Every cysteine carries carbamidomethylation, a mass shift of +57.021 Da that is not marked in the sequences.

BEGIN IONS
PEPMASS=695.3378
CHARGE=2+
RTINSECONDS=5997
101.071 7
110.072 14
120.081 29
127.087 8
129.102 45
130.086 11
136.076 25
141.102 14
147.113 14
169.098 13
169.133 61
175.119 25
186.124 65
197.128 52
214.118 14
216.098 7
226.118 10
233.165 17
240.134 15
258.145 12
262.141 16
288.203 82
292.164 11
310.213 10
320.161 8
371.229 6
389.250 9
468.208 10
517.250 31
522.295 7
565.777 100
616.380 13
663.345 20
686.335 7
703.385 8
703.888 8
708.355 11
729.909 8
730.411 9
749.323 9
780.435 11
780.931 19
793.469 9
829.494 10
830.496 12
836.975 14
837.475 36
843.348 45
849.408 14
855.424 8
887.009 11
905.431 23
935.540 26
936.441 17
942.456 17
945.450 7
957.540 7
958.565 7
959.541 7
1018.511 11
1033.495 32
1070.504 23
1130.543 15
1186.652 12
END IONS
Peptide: K[Formyl]YGASFGEFIDK, probability 0.50; [Formyl]-KYGASFGEFIDK, probability 0.05
Fragment assignments (best match): 120.08 (immonium F), 129.10 (a1), 130.09 (y1-NH3), 136.08 (immonium Y), 147.11 (y1), 216.10 (internal-GAS), 262.14 (y2), 292.16 (a2), 320.16 (b2), 522.30 (y4), 686.34 (precursor-H2O²⁺), 708.36 (y6), 855.42 (y7), 942.46 (y8), 1070.50 (y10)

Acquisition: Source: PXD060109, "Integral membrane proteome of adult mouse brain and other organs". Sample origin: Mus musculus. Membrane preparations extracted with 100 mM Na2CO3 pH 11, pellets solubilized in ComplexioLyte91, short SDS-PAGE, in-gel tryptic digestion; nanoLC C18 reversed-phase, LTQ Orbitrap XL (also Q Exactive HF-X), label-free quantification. Sample details: genotype: wild type; material: heart; extract: integral membrane fraction (carbonate-extracted); time: adult. Proteolytic enzyme: trypsin.